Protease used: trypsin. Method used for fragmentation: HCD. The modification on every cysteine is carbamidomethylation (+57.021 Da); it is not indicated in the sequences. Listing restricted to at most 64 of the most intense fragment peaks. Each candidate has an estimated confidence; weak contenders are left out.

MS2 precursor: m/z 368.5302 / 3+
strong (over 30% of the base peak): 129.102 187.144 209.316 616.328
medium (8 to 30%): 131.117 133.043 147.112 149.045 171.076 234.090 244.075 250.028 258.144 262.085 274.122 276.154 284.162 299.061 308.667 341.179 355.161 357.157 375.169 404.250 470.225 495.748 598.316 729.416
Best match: ICTLPDKEK (confidence 0.99)
Elemental formula: C47H82N12O16S | Calculated mass: 1102.5692 Da | Error: -0.4 ppm | Share of listed intensity explained: 71% | Neutral mass: 1102.569 Da | Order not shown by the fragments: P5-D6
Identified fragments: {"129.102": "y1-H2O", "133.043": "C(cam) immonium", "147.112": "y1", "234.090": "int CT-CO", "244.075": "int CT-H2O", "258.144": "y2-H2O", "262.085": "int CT", "274.122": "b2", "276.154": "y2", "308.667": "y5 2+", "341.179": "int PDK", "357.157": "b3-H2O", "375.169": "b3", "404.250": "y3", "470.225": "int PDKE", "495.748": "y8 2+", "598.316": "y5-H2O", "616.328": "y5", "729.416": "y6"}